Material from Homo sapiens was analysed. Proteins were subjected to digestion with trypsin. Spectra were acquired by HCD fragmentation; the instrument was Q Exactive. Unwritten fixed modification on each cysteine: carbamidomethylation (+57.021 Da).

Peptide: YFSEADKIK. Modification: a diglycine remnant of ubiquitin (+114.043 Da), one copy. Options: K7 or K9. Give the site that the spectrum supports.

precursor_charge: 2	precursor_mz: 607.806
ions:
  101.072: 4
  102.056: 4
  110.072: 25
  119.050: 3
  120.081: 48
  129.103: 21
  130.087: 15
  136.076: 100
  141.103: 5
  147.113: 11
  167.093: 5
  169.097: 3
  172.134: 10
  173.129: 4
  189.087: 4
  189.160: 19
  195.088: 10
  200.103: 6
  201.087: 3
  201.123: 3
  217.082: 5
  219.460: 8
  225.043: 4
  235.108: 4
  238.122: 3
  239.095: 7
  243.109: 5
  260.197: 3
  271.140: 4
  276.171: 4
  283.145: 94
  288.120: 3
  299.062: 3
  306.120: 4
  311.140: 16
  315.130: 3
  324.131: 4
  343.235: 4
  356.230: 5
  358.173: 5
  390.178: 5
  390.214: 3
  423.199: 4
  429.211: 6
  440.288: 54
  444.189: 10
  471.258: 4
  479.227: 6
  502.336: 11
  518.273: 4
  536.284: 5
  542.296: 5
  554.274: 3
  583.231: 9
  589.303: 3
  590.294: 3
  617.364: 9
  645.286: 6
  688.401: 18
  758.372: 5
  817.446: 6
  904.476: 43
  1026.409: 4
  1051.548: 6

Site assignment: K7 (YFSEADK[+114.0429]IK). For y1+ at 147.113 and y2+ at 260.197, K7 gives a match and placement on K9 gives none.

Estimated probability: 99%
Peaks accounted for: {"147.113": "y1+", "260.197": "y2+", "502.336": "y3+", "617.364": "y4+", "688.401": "y5+", "817.446": "y6+", "904.476": "y7+", "1051.548": "y8+", "311.140": "b2+", "129.103": "y1-H2O+", "130.087": "y1-NH3+", "283.145": "a2+", "189.087": "SE-CO internal", "201.087": "EA internal", "217.082": "SE internal", "235.108": "FS internal", "288.120": "SEA internal", "356.230": "K[+114.0429]I internal", "358.173": "DK[+114.0429] internal", "429.211": "ADK[+114.0429] internal", "471.258": "DK[+114.0429]I internal", "542.296": "ADK[+114.0429]I internal", "102.056": "immonium E", "120.081": "immonium F", "136.076": "immonium Y"}